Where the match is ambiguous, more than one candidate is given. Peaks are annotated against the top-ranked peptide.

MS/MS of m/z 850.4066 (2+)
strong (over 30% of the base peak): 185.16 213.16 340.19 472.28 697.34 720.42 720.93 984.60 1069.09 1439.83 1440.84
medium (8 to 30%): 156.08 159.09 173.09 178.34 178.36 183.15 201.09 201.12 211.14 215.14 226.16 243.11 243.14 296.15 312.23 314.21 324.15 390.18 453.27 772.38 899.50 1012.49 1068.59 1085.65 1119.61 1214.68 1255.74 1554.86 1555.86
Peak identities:
- 324.15: b2
- 156.08: y1
- 296.15: a2
- 243.11: y2
- 159.09: immonium W
- 390.18: y3
- 772.38: y6
Matches:
1) HWITFNEPWVFSH [medium]
Observed mass: 1698.799 Da

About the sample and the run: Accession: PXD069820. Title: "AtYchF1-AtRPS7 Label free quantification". Sample from Arabidopsis thaliana. Sample conditions: material: whole seedlings; time: 11 days old. Digestion protease: trypsin. Spectra from Orbitrap Fusion Lumos, fragmentation method HCD.